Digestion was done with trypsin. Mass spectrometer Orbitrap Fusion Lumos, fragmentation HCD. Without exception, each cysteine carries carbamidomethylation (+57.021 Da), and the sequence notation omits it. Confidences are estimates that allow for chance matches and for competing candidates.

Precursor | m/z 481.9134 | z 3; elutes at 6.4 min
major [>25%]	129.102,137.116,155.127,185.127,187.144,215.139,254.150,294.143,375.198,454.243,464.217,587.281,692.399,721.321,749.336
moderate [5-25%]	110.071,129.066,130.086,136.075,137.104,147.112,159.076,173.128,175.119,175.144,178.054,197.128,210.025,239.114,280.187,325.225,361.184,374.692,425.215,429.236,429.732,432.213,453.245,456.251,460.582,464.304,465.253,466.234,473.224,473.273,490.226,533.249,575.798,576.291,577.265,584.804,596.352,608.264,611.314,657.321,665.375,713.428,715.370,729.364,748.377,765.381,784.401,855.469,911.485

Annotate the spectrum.
y1 at 175.119, y3 at 361.184, y4 at 490.226, y5 at 587.281, y5++ at 294.143, y6 at 715.370, y8 at 911.485, y8++ at 456.251, y10++ at 584.804, b4 at 533.249, b6 at 729.364, b7++ at 429.236, y10-H2O++ at 575.798, y10-NH3++ at 576.291, p-CH4SO+++ at 460.582, internal PVK at 325.225

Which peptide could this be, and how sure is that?
M[+15.9949]KQEPVKPEEGR - firm, 99%

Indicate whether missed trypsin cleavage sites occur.
The chain stayed uncut after K2, which makes 1.